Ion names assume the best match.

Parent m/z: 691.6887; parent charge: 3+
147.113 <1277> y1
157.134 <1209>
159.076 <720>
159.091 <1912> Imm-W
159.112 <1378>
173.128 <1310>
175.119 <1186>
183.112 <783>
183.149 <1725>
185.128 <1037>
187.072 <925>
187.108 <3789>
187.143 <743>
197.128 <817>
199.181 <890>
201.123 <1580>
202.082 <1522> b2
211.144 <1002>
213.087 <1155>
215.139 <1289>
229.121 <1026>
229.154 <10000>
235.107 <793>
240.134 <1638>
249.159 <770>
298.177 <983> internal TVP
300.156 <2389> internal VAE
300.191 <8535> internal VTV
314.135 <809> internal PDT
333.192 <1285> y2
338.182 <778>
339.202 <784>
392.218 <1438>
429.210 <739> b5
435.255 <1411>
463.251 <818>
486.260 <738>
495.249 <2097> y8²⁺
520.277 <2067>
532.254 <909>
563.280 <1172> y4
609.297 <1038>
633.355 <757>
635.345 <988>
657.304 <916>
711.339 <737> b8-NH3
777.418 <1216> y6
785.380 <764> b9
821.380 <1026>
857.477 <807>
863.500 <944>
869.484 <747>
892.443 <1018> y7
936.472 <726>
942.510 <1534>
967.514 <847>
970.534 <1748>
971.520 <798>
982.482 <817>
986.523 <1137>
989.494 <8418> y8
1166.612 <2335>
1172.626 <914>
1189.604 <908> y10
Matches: {"NSAGVAEVGVTVPDTITEWK": 0.99}
Theoretical neutral mass: 2072.0426 Da
Precursor error: +0.8 ppm
Explained intensity: 36%
Bonds covered: 10 of 19
Organism: Homo sapiens
Neutral mass: 2072.044 Da
Termini: one end was not made by the enzyme
Stretches of unproven order: N1-S2, A3-V5, A6-G9, T11-V12, T15-I16, T17-E18

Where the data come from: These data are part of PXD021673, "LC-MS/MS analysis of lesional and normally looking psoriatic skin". The sample was sourced from Homo sapiens. Sample conditions: material: healthy skin; clinical group: healthy volunteer. For digestion, trypsin was used. Tandem mass spectra were obtained on Q Exactive by means of HCD fragmentation.